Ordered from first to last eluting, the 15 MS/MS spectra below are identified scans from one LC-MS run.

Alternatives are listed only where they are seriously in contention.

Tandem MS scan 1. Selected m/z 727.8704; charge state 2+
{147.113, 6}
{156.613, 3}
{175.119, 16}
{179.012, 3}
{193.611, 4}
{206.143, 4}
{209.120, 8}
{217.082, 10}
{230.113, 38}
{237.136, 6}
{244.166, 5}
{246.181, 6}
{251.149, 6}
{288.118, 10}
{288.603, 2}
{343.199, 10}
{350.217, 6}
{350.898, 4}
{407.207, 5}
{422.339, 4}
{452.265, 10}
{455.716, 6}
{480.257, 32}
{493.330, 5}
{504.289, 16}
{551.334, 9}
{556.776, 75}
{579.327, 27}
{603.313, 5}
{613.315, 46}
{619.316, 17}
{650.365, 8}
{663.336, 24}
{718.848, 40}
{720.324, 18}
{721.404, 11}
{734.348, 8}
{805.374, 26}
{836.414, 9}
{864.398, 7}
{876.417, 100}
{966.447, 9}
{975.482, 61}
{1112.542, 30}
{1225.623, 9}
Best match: TQIHVAADDSNKR, probability 99%
Molecular formula: C59H99N21O22
Theoretical neutral mass: 1453.7274 Da
Precursor mass error: -0.8 ppm
Assignments: y8 876.417, y10++ 556.776, y9 975.482, y11++ 613.315, b2 230.113, b4 480.257, y10 1112.542, b5 579.327, y7 805.374, y5 619.316, y1 175.119, y4 504.289, b7 721.404, a4 452.265, b3 343.199, y11 1225.623, b8 836.414, a5 551.334, b6 650.365, y6 734.348, int(IH) 251.149, int(IHV) 350.217, int(HV) 237.136

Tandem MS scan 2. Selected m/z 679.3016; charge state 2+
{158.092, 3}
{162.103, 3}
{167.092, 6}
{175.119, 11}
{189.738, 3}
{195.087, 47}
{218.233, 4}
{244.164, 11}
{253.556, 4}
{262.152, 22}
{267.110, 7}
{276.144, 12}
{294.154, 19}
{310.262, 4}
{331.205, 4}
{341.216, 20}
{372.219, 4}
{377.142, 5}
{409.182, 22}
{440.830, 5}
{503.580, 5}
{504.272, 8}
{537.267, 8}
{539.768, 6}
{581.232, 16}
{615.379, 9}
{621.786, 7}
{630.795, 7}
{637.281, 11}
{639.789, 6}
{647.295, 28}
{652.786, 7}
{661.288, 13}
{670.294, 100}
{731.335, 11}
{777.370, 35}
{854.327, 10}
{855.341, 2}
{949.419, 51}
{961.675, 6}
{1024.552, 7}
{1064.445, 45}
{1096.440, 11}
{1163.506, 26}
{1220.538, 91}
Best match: HGVDGDGSEIESR, probability 99%
Molecular formula: C53H84N18O24
Theoretical neutral mass: 1356.5906 Da
Precursor mass error: -1.4 ppm
Assignments: p-H2O++ 670.294, y12 1220.538, y9 949.419, b2 195.087, y10 1064.445, y7 777.370, y11 1163.506, y2 262.152, b4 409.182, b3 294.154, b6 581.232, b3-H2O 276.144, y1 175.119, b11 1096.440, b9 854.327, y4 504.272, a2 167.092, y1-NH3 158.092

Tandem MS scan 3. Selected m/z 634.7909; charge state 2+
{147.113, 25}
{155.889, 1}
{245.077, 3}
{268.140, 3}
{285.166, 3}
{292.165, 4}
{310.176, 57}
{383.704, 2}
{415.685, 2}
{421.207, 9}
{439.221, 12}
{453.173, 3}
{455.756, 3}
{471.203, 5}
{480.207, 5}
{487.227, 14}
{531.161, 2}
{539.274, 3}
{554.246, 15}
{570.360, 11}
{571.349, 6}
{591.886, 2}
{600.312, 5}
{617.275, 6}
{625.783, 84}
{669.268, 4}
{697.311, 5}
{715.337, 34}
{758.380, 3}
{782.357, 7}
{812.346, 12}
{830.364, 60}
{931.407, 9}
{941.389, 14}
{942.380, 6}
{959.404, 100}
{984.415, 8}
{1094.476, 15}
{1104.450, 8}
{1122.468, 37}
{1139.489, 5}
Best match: QRSDLDDEYK, probability 99%
Molecular formula: C52H81N15O22
Theoretical neutral mass: 1267.5681 Da
Precursor mass error: -0.6 ppm
Assignments: b8 959.404, p-H2O++ 625.783, b7 830.364, y2 310.176, b9 1122.468, b6 715.337, y1 147.113, y4 554.246, a9 1094.476, b4 487.227, b8-H2O 941.389, y3 439.221, b7-H2O 812.346, y3-H2O 421.207, a8 931.407, b9-H2O 1104.450, y8 984.415, y6 782.357, b8-NH3 942.380, b5 600.312, b8-H2O++ 471.203, b8++ 480.207, y2-H2O 292.165, y5 669.268, b2-NH3 268.140, b2 285.166, int(DE) 245.077, b7++ 415.685

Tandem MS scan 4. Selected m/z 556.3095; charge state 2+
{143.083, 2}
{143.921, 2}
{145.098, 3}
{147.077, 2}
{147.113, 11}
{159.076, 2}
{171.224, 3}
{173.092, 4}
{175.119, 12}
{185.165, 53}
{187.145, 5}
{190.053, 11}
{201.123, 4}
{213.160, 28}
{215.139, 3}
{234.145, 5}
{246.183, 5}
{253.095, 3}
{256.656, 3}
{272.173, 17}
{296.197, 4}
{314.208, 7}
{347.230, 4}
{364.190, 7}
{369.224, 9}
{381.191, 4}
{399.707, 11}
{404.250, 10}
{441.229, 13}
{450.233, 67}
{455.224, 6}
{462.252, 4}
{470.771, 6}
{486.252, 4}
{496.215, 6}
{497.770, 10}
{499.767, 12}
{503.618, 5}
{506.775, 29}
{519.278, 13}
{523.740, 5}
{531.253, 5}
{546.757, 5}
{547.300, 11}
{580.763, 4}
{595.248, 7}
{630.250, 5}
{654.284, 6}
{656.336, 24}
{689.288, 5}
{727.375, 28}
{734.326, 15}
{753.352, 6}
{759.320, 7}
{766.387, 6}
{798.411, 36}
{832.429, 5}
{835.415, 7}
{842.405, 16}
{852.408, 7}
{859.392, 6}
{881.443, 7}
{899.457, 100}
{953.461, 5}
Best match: VLTAAHDGTVK, probability 99%
Molecular formula: C48H82N14O16
Theoretical neutral mass: 1110.6033 Da
Precursor mass error: +1.0 ppm
Assignments: y9 899.457, y9++ 450.233, a2 185.165, y8 798.411, y10++ 506.775, y7 727.375, b2 213.160, y6 656.336, y5 519.278, y9-H2O++ 441.229, y1 147.113, y8++ 399.707, p-H2O++ 547.300, y10-H2O++ 497.770, y4 404.250, b3 314.208, y9-H2O 881.443, y7++ 364.190, int(LT-CO) 187.145, y2 246.183, int(TV) 201.123, int(TA) 173.092, b3-H2O 296.197, int(TAAH) 381.191, y3 347.230, int(LT) 215.139, int(HD) 253.095, int(TA-CO) 145.098, int(AA) 143.083, int(GT) 159.076

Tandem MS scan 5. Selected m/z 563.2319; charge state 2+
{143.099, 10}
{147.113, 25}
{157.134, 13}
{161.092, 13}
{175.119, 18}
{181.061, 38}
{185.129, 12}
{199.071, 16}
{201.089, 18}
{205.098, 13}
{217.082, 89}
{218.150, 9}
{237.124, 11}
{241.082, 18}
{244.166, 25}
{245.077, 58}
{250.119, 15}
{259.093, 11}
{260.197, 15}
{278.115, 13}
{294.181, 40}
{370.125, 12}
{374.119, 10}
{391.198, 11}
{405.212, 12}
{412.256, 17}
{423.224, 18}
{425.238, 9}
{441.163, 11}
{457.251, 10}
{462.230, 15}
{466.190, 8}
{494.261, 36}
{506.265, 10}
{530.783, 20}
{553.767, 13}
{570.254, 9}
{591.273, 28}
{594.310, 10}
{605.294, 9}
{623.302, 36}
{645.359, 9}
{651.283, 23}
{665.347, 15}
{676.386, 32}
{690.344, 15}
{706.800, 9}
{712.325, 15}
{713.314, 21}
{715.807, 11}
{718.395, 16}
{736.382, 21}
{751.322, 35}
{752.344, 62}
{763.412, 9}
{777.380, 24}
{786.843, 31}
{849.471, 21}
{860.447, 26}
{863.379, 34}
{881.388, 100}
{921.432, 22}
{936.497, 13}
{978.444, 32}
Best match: DEEEEAEFK, probability 99%
Molecular formula: C47H68N10O22
Theoretical neutral mass: 1124.4510 Da
Precursor mass error: -1.5 ppm
Assignments: y7 881.388, a2 217.082, y6 752.344, b2 245.077, y2 294.181, y4 494.261, y5 623.302, y7-H2O 863.379, y1 147.113, y3 423.224, y3-H2O 405.212, b3 374.119, y5-H2O 605.294
Probably co-isolated: NYLAAHGGPAR/2 at m/z 563.79, with y1 175.119, b2 278.115, b3 391.198, y5 457.251, y6 594.310, y7 665.347, y8 736.382, y9 849.471

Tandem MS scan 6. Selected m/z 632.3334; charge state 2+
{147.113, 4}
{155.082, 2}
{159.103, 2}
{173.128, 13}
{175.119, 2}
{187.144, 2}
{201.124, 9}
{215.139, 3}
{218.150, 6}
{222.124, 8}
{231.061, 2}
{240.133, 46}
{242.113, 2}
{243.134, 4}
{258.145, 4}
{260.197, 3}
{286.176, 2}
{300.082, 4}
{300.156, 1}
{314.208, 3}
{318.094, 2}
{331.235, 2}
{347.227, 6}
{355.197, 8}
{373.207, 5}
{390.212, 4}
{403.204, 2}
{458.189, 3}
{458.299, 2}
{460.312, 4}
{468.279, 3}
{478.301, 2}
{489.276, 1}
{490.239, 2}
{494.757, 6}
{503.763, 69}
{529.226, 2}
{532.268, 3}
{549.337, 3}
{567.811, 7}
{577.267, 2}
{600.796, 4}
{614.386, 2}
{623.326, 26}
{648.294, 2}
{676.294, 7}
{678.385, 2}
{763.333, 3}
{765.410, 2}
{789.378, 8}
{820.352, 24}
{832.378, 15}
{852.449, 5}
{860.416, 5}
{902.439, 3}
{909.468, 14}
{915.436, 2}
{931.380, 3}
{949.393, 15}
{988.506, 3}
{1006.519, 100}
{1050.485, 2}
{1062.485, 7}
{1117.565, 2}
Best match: EKPGSSEAFIAK, probability 99%
Molecular formula: C56H90N14O19
Theoretical neutral mass: 1262.6507 Da
Precursor mass error: +1.2 ppm
Assignments: y10 1006.519, y10++ 503.763, b2-H2O 240.133, p-H2O++ 623.326, y9 909.468, y2-NH3 201.124, b3 355.197, y11++ 567.811, y10-H2O++ 494.757, y2 218.150, y8 852.449, y1 147.113, b2 258.145, y5 549.337, int(PGSSE) 458.189, y3-NH3 314.208, y10-H2O 988.506, int(PGSSEA) 529.226, int(PGS) 242.113, y3 331.235, y7 765.410, int(PG) 155.082, y4 478.301, y6 678.385
Probably co-isolated: SLLEGEGSSGGGGR/2 at m/z 631.80, with y1 175.119, y5 403.204, y6 490.239, y7 577.267, y9 763.333, y10 820.352, y11 949.393, y12 1062.485

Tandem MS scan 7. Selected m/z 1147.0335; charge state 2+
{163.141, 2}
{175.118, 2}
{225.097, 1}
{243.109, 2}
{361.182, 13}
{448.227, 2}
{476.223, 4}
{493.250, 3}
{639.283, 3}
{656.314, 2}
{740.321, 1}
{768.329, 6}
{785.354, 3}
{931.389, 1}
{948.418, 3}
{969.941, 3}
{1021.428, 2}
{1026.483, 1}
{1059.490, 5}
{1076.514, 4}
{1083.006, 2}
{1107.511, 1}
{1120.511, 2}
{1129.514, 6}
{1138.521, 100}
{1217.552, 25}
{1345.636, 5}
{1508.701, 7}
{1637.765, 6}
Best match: QNLHYEYKPVGSHTYDGER, probability 99%
Molecular formula: C101H145N29O33
Theoretical neutral mass: 2292.0560 Da
Precursor mass error: -1.5 ppm
Assignments: p-NH3++ 1138.521, y11 1217.552, y3 361.182, y13 1508.701, b6-NH3 768.329, y14 1637.765, b8-NH3 1059.490, y12 1345.636, b8 1076.514, b4-NH3 476.223, b6 785.354, b4 493.250, b7 948.418, y1 175.118, y9 1021.428, y10 1120.511, b2 243.109, y18++ 1083.006, b5 656.314, b7-NH3 931.389, y6 740.321, b2-H2O 225.097

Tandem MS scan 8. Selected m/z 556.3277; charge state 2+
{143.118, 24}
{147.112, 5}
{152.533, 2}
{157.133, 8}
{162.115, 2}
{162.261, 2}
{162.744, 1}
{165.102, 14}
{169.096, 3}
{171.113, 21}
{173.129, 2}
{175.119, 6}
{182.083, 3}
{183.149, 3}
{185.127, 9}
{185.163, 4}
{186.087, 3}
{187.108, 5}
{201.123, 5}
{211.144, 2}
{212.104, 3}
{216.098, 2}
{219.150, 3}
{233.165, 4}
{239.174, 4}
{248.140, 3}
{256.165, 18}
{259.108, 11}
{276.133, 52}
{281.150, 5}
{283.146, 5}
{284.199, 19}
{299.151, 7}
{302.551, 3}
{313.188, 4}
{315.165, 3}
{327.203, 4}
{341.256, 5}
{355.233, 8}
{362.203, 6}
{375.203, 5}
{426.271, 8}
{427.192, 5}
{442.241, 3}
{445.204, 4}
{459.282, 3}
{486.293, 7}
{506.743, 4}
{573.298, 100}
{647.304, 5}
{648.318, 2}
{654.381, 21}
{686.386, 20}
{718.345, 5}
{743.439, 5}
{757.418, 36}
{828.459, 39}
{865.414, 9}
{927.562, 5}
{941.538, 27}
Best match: AVLAAIPNSQK, probability 99%
Molecular formula: C49H86N14O15
Theoretical neutral mass: 1110.6397 Da
Precursor mass error: +1.0 ppm
Assignments: y5 573.298, y8 828.459, y7 757.418, y9 941.538, a2 143.118, b2 171.113, y6 686.386, b3 284.199, int(LAA) 256.165, int(LA) 185.127, int(LA-CO) 157.133, b4 355.233, b5 426.271, y3 362.203, int(PNSQ) 427.192, y1 147.112, int(IP-CO) 183.149, int(PN) 212.104, int(SQ) 216.098, int(IP) 211.144

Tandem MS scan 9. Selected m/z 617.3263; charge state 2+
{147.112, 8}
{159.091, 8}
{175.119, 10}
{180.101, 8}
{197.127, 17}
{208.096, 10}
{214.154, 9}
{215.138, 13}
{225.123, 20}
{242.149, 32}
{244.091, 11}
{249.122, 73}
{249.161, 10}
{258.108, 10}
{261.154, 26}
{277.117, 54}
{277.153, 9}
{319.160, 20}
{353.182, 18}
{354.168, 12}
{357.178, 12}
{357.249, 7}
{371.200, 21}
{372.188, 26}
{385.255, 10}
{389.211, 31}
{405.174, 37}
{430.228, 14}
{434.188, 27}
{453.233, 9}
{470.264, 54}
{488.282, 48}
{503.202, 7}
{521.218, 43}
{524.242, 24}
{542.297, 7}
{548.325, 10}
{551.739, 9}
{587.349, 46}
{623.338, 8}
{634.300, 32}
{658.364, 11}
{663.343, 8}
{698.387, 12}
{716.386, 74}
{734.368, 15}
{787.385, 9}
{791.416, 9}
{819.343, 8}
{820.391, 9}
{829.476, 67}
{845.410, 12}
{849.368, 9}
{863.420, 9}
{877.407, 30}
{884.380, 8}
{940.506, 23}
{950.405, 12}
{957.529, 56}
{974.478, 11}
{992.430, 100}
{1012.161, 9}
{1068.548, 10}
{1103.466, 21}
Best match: FEQLEVVQNK, probability 99%
Molecular formula: C55H88N14O18
Theoretical neutral mass: 1232.6401 Da
Precursor mass error: -1.7 ppm
Assignments: y6 716.386, a2 249.122, y7 829.476, y8 957.529, b2 277.117, y8-H2O++ 470.264, y4 488.282, y5 587.349, b3 405.174, int(QL) 242.149, y3 389.211, y2 261.154, y3-NH3 372.188, y8-NH3 940.506, y3-H2O 371.200, y6-H2O 698.387, int(EQ) 258.108, y9-H2O 1068.548, int(QL-CO) 214.154, y1 147.112

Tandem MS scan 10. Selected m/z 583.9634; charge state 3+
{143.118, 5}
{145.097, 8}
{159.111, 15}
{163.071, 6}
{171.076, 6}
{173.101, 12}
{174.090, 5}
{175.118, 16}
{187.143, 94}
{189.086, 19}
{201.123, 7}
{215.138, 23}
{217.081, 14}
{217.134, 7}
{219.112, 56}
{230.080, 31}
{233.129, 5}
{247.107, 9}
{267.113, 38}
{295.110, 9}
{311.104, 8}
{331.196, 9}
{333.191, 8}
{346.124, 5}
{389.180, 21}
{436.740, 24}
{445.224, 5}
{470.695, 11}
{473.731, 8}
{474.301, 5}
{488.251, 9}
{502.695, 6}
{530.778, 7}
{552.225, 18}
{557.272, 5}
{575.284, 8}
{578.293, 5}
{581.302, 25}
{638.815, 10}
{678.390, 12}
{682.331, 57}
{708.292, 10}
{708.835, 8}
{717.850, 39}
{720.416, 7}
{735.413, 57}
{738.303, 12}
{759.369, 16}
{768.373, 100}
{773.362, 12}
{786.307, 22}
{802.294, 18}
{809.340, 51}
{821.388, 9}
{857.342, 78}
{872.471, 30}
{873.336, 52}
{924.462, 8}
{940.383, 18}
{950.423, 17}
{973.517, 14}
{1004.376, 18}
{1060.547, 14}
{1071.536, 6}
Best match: TLTASDTSTHGGFSVLR, probability 99%
Molecular formula: C74H120N22O27
Theoretical neutral mass: 1748.8693 Da
Precursor mass error: -0.5 ppm
Assignments: y15++ 768.373, a2 187.143, y13++ 682.331, y7 735.413, y14++ 717.850, y8 872.471, y11++ 581.302, y8++ 436.740, b2 215.138, int(TS) 189.086, y15-H2O++ 759.369, y1 175.118, y9 973.517, int(DT) 217.081, y10 1060.547, y6 678.390, y12++ 638.815, y10++ 530.778, int(TS-H2O) 171.076, y4 474.301

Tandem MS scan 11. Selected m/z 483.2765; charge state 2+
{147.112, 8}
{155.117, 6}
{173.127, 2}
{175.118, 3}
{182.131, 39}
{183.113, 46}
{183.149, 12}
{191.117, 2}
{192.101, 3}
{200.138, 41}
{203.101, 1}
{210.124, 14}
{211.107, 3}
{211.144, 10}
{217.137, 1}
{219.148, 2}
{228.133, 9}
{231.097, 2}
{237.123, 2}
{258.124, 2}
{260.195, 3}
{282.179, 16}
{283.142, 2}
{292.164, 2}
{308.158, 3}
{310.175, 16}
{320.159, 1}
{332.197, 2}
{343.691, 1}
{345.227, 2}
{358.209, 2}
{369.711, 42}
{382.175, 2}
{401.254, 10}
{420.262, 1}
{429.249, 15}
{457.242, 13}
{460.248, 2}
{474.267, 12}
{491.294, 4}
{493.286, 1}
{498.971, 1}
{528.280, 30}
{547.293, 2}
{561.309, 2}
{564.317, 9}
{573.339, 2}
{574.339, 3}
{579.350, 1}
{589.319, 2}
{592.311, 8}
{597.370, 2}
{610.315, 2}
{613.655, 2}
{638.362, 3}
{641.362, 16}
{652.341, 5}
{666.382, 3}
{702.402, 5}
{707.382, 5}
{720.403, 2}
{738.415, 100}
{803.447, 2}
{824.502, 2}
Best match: QVPLAFYK, probability 99%
Molecular formula: C48H72N10O11
Theoretical neutral mass: 964.5382 Da
Precursor mass error: +0.3 ppm
Assignments: y6 738.415, y6++ 369.711, a2 200.138, y4 528.280, y2 310.175, int(PLA) 282.179, y5 641.362, int(PLAF) 429.249, b2-H2O 210.124, y3 457.242, p-H2O++ 474.267, int(PL-CO) 183.149, int(PL) 211.144, b2 228.133, y1 147.112, int(PLAFY) 592.311, b5-H2O 491.294, b3-NH3 308.158, b2-NH3 211.107, b6-H2O 638.362, int(AFY) 382.175, int(LAF) 332.197, y2-H2O 292.164, b4-H2O 420.262

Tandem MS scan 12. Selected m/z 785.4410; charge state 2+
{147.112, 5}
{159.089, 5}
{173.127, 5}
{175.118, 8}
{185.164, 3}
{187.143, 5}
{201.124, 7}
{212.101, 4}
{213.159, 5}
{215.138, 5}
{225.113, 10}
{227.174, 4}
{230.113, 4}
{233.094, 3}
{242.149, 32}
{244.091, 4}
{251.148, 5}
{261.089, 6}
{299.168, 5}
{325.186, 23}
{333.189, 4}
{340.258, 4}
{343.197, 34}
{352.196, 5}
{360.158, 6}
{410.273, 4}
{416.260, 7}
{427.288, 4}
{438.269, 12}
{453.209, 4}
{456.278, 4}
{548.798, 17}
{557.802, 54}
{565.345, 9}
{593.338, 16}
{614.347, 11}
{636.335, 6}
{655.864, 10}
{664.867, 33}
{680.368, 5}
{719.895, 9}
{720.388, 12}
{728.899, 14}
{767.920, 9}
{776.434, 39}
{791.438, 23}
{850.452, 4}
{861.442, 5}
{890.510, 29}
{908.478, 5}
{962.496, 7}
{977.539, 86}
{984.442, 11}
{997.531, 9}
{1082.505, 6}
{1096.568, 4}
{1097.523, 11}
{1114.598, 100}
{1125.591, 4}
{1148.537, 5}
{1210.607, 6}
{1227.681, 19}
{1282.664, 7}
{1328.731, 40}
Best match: IQTIHSVEVFGAIR, probability 99%
Molecular formula: C71H116N20O20
Theoretical neutral mass: 1568.8675 Da
Precursor mass error: -0.0 ppm
Assignments: y10 1114.598, y9 977.539, y10++ 557.802, y12 1328.731, p-H2O++ 776.434, b3 343.197, y12++ 664.867, b2 242.149, y8 890.510, y7 791.438, b3-H2O 325.186, y11 1227.681, y10-H2O++ 548.798, b5 593.338, y13++ 728.899, y13-NH3++ 720.388, b4-H2O 438.269, y11++ 614.347, y12-H2O++ 655.864, y13-H2O++ 719.895, a5 565.345, y1 175.118, b12 1282.664, y4 416.260, int(TI-CO) 187.143, int(TI) 215.138, b8 908.478, int(TIH) 352.196, int(IH) 251.148, b6 680.368, b4 456.278, int(QT-H2O) 212.101, int(QT) 230.113, int(HSVE) 453.209

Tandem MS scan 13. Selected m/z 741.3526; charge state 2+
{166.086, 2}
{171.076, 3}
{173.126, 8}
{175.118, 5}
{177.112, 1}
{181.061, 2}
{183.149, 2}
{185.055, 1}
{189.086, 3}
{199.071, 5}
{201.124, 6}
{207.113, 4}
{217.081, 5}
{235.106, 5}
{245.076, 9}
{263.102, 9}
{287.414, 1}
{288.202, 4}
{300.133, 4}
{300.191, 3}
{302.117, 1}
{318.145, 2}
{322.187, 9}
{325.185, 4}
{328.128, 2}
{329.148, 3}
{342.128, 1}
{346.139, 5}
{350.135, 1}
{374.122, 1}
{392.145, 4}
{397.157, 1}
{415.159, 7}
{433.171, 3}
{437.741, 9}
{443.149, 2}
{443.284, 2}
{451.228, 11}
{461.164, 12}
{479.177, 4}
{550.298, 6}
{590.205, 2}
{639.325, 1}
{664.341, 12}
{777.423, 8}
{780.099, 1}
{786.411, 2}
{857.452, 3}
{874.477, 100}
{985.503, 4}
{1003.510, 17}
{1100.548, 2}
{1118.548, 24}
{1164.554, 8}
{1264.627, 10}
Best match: ESFDEPLNVEFR, probability 90%
Molecular formula: C66H96N16O23
Theoretical neutral mass: 1480.6834 Da
Precursor mass error: +4.9 ppm
Assignments: y7 874.477, y9 1118.548, y8 1003.510, y5 664.341, b4-H2O 461.164, y3 451.228, int(FD) 263.102, y2 322.187, y7++ 437.741, int(DE) 245.076, y6 777.423, y4 550.298, b2 217.081, b3-H2O 346.139, y1 175.118, b2-H2O 199.071, int(SF) 235.106, y8-H2O 985.503, int(FDE) 392.145, b4 479.177, int(SF-CO) 207.113, int(PLN) 325.185, y7-NH3 857.452, a2 189.086, b5-H2O 590.205, int(SFD) 350.135, int(DEP) 342.128

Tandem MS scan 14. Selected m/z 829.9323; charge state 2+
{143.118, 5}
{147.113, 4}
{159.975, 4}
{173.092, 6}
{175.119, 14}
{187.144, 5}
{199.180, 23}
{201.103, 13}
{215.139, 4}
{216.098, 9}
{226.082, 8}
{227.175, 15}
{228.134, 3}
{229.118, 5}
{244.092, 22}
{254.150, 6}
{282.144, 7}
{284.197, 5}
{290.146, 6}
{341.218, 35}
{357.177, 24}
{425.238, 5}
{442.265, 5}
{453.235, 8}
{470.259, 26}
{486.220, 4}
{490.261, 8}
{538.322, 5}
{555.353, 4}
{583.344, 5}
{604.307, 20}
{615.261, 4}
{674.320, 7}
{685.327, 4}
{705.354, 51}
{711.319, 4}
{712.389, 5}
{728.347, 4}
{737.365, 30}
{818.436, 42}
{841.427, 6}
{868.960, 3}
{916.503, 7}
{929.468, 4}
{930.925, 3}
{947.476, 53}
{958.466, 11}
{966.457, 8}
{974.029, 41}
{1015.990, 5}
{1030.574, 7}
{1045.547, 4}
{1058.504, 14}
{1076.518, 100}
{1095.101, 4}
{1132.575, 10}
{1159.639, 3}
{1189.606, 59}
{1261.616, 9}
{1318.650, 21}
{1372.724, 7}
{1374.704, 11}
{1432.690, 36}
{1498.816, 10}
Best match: LLNELEELTNTVDR, probability 99%
Molecular formula: C70H119N19O27
Theoretical neutral mass: 1657.8523 Da
Precursor mass error: -1.3 ppm
Assignments: y9 1076.518, y10 1189.606, y8 947.476, y6 705.354, y7 818.436, y12 1432.690, b3 341.218, b4 470.259, int(LNE) 357.177, a2 199.180, int(NE) 244.092, y11 1318.650, y5 604.307, b2 227.175, y9-H2O 1058.504, y1 175.119, int(TN) 216.098, b4-NH3 453.235, int(NE-H2O) 226.082, y4 490.261, y2 290.146, b7 841.427, a4 442.265, b5 583.344, int(LT-CO) 187.144, b6 712.389, int(NELE) 486.220, int(LT) 215.139, y8-H2O 929.468, a5 555.353, int(LN) 228.134

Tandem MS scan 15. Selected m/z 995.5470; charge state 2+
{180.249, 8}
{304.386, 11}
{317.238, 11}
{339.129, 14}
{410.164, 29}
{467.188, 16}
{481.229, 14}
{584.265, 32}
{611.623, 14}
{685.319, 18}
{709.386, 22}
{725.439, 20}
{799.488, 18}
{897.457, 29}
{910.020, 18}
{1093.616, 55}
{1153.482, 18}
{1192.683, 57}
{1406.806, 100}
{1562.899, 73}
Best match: DGPSAGVTLVTALVSLFSQK, probability 90%
Molecular formula: C89H148N22O29
Theoretical neutral mass: 1989.0783 Da
Precursor mass error: +0.6 ppm
Assignments: y13 1406.806, y15 1562.899, y11 1192.683, y10 1093.616, b7 584.265, b5-H2O 410.164, b10 897.457, y6 709.386, b8 685.319, b6-H2O 467.188, b4-H2O 339.129

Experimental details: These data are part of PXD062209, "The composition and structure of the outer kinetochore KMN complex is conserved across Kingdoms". The analysed material came from Arabidopsis thaliana. Conditions of this sample: material: cell suspension culture; extract: GSrhino affinity purification, on-bead digest. The proteins were cleaved with trypsin. Which instrument? Q Exactive.